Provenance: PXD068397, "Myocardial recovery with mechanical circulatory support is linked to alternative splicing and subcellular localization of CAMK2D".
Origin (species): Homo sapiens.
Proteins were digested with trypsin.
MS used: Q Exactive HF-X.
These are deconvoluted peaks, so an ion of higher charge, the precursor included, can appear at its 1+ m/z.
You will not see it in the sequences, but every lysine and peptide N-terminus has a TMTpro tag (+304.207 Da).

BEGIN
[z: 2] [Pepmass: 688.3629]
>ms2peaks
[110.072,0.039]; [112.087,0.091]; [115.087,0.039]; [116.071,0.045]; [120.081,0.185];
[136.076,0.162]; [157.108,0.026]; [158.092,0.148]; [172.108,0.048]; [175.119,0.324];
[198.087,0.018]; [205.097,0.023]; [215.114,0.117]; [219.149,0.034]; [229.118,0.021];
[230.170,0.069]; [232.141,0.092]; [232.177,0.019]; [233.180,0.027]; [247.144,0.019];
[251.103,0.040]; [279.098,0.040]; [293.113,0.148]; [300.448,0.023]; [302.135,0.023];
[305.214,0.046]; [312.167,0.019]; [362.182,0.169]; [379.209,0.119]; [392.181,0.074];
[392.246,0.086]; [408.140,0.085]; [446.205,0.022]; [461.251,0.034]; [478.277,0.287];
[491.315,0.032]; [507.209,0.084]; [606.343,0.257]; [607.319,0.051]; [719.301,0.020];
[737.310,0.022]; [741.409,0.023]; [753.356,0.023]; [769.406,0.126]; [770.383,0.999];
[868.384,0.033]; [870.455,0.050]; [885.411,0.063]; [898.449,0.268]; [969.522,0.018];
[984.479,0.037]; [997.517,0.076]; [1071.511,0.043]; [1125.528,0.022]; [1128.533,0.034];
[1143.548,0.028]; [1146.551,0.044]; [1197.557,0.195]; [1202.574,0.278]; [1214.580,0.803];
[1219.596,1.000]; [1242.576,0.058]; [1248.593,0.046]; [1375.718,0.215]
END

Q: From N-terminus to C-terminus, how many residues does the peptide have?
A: Residues: 9.

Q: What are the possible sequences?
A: SVDYEVFGR
Probability correct: 99%
Next best: nothing close

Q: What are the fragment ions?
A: [(175.119, "y1 +R"), (232.141, "y2 +G"), (379.209, "y3 +F"), (478.277, "y4 +V"), (607.319, "y5 +E"), (770.383, "y6 +Y"), (885.411, "y7 +D"), (984.479, "y8 +V"), (392.246, "b1 +S"), (491.315, "b2 +V"), (606.343, "b3 +D"), (769.406, "b4 +Y"), (898.449, "b5 +E"), (997.517, "b6 +V"), (157.108, "y1-H2O"), (158.092, "y1-NH3"), (215.114, "y2-NH3"), (362.182, "y3-NH3"), (461.251, "y4-NH3"), (753.356, "y6-NH3"), (868.384, "y7-NH3"), (741.409, "a4"), (870.455, "a5"), (969.522, "a6"), (1375.718, "p"), (205.097, "internal FG"), (219.149, "internal VF-CO"), (229.118, "internal EV"), (247.144, "internal VF"), (251.103, "internal DY-CO"), (279.098, "internal DY"), (293.113, "internal YE"), (392.181, "internal YEV"), (408.140, "internal DYE"), (507.209, "internal VDYE"), (112.087, "imm R-NH3"), (120.081, "imm F"), (136.076, "imm Y"), (305.214, "whole tag")]

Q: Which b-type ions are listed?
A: b1, b2, b3, b4, b5 and b6.

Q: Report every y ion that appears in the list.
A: y1, y2, y3, y4, y5, y6, y7 and y8.

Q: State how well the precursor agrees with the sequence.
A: Theory gives m/z 688.3625; the error is then +0.6 ppm.